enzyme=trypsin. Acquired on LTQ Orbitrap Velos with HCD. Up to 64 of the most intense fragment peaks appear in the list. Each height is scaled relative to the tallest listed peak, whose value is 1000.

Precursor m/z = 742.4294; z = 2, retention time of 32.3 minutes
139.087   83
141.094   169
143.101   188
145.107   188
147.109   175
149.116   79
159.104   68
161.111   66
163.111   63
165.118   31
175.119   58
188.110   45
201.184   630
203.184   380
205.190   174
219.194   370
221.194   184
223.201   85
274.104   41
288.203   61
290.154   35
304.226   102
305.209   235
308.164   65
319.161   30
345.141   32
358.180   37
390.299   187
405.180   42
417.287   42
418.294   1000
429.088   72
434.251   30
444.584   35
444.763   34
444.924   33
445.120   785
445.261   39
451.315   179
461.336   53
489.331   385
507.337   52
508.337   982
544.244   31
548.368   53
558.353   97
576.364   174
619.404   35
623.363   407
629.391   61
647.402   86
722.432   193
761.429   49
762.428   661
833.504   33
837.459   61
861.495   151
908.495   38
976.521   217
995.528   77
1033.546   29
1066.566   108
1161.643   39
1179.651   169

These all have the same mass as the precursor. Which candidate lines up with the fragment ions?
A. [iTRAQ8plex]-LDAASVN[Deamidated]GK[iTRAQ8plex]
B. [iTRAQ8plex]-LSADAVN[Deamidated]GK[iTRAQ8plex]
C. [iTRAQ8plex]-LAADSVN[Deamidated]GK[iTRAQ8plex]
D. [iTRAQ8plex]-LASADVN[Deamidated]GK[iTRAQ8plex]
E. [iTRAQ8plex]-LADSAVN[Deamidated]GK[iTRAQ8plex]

D
b and y ions matched in the spectrum: 10 for A, 12 for B, 12 for C, 16 for D and 12 for E.

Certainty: very high
Assigned peaks: 418.294 is b1 | 508.337 is y2 | 762.428 is b5 | 623.363 is y3 | 489.331 is b2 | 305.209 is cleaved tag | 976.521 is b7 | 722.432 is y4 | 390.299 is a1 | 451.315 is y1 | 576.364 is b3 | 861.495 is b6 | 1066.566 is y8 | 558.353 is b3-H2O | 647.402 is b4 | 995.528 is y7 | 837.459 is y5 | 629.391 is b4-H2O | 548.368 is a3 | 461.336 is a2 | 274.104 is int SAD | 908.495 is y6 | 619.404 is a4 | 833.504 is a6 | 345.141 is int ASAD | 1033.546 is b8